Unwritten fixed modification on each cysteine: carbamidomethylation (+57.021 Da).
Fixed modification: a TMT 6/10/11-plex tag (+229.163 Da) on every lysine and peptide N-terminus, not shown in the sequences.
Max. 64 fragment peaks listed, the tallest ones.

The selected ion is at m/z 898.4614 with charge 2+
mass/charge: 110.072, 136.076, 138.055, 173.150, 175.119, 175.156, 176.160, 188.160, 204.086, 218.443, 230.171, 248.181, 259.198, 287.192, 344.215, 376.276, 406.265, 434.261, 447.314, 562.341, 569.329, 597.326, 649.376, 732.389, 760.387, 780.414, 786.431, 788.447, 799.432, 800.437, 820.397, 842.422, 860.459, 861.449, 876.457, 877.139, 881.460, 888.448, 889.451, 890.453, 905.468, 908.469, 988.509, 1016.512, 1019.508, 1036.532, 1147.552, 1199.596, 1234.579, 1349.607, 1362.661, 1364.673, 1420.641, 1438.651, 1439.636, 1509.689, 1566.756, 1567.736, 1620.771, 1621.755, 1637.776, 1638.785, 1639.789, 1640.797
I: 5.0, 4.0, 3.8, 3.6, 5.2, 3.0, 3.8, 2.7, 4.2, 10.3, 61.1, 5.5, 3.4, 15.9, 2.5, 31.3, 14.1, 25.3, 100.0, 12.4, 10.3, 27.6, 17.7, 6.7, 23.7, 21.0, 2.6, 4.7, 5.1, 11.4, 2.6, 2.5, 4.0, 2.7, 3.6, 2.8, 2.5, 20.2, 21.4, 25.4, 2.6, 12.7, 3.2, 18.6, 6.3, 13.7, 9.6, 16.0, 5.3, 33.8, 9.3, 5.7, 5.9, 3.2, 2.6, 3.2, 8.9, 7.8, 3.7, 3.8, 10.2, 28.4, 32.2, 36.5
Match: GFYYQQMSDAK
Confidence: 0.99
PTMs: only the fixed ones
Mass error: +3.7 ppm
Share of listed intensity explained: 67%
Cleavages seen: 10 of 10
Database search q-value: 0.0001
Protein match: Solute carrier family 7, member 14 (Slc7a14, D3ZSU3)
Taxon: Rattus norvegicus
Order not fixed by the main ion series: none
Fragment annotation: [(136.076, "imm(Y)"), (230.171, "cleaved tag"), (259.198, "a1"), (287.192, "b1"), (376.276, "y1"), (406.265, "a2"), (434.261, "b2"), (447.314, "y2"), (562.341, "y3"), (569.329, "a3"), (597.326, "b3"), (649.376, "y4"), (732.389, "a4"), (760.387, "b4"), (780.414, "y5"), (888.448, "b5"), (889.451, "precursor-H2O 2+"), (908.469, "y6"), (988.509, "a6"), (1016.512, "b6"), (1019.508, "y7-NH3"), (1036.532, "y7"), (1147.552, "b7"), (1199.596, "y8"), (1234.579, "b8"), (1349.607, "b9"), (1362.661, "y9"), (1420.641, "b10")]

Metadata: This one is from Rattus norvegicus. Sample conditions: material: adenohypophysis; multiplexed conditions: negative control and GnRH (gonadorelin) treated. Proteins were cut into peptides with trypsin. Tandem mass spectra were obtained on Q Exactive HF by means of HCD fragmentation.